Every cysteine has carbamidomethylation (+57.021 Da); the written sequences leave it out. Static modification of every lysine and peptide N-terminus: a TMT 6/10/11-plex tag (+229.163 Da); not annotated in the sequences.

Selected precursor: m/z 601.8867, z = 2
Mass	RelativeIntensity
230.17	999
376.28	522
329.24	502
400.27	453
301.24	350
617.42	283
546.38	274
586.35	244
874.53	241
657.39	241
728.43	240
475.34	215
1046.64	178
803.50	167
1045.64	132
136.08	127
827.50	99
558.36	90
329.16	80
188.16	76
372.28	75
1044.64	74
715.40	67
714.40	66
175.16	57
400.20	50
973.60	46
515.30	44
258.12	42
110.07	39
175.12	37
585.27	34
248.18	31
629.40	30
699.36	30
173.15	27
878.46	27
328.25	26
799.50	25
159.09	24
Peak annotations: 376.28 is y1; 475.34 is y2; 546.38 is y3; 617.42 is y4; 803.50 is y5; 874.53 is y6; 329.24 is b1; 400.27 is b2; 586.35 is b3; 657.39 is b4; 728.43 is b5; 827.50 is b6; 301.24 is a1; 372.28 is a2; 558.36 is a3; 629.40 is a4; 799.50 is a6; 258.12 is int AW; 329.16 is int AWA; 400.20 is int AWAA; 159.09 is W immonium; 230.17 is tag ion
Putative peptide: VAWAAVK
Estimated probability: 0.99
Precursor mass error: -0.0 ppm; Cleavages seen: 6 of 6; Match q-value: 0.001; Observed mass: 1201.759 Da

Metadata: Digestion enzyme: trypsin.